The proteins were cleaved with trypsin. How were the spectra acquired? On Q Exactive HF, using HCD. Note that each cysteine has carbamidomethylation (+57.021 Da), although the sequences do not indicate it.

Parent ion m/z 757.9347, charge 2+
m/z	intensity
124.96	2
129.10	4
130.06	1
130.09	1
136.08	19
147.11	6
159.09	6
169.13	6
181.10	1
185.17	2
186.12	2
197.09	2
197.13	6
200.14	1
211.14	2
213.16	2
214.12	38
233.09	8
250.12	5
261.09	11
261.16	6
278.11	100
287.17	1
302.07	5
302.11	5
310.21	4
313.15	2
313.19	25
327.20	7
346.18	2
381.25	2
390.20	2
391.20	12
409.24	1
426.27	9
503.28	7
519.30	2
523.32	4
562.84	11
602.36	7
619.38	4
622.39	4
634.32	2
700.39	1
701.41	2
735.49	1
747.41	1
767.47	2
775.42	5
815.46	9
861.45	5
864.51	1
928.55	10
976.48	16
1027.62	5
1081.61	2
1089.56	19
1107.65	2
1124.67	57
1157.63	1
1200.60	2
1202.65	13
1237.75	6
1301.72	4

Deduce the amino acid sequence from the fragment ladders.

With a charge of 2+, the precursor at m/z 757.9347 amounts to 1513.855 Da as a neutral molecule.

Stepping through the y ions from the C-terminus, beginning from water plus a proton (19.018):
y1 147.11: +128.09 = K
y2 261.16: +114.05 = N
y3 390.20: +129.04 = E
y4 503.28: +113.08 = L/I
y5 602.36: +99.08 = V
y6 701.41: +99.05 = V
y7 815.46: +114.05 = N
y8 928.55: +113.09 = L/I
y9 1027.62: +99.07 = V
y10 1124.67: +97.05 = P
y11 1237.75: +113.08 = L/I
Whole peptide (MH+) minus the last y ion: 277.11 = tentatively N + Y, order unknown

b ions in order from the N-terminus, measured from a proton (1.007):
b2 278.11: +277.10 = tentatively N + Y, order unknown
b3 391.20: +113.09 = L/I

Sequence with mass gaps: [277.10 Da]LPVLNVVLENK. L = Leu or Ile.

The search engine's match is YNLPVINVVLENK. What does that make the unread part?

277.10 Da is YN, whose residues add up to 277.106.
Whole peptide: calculated 1513.850 Da, measured 1513.855.

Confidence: very strong, 99%
Peaks accounted for:
- 147.11: y1
- 261.16: y2
- 390.20: y3
- 503.28: y4
- 602.36: y5
- 701.41: y6
- 815.46: y7
- 928.55: y8
- 1027.62: y9
- 1124.67: y10
- 562.84: y10^2
- 1237.75: y11
- 619.38: y11^2
- 278.11: b2
- 391.20: b3
- 129.10: y1-H2O
- 130.09: y1-NH3
- 261.09: b2-NH3
- 1107.65: b10-H2O
- 250.12: a2
- 169.13: internal-PV-CO
- 185.17: internal-VI-CO
- 197.13: internal-PV
- 211.14: internal-LP
- 213.16: internal-VI
- 310.21: internal-LPV
- 327.20: internal-VIN
- 523.32: internal-PVINV
- 622.39: internal-PVINVV
- 136.08: Imm-Y
Probably co-isolated: VNVLIDNLDCLVK [z=2] - b2 214.12, b3 313.19, b4 426.27, y4 519.30, y5 634.32, y6 747.41, y7 861.45, y8 976.48, y9 1089.56, y10 1202.65, y11 1301.72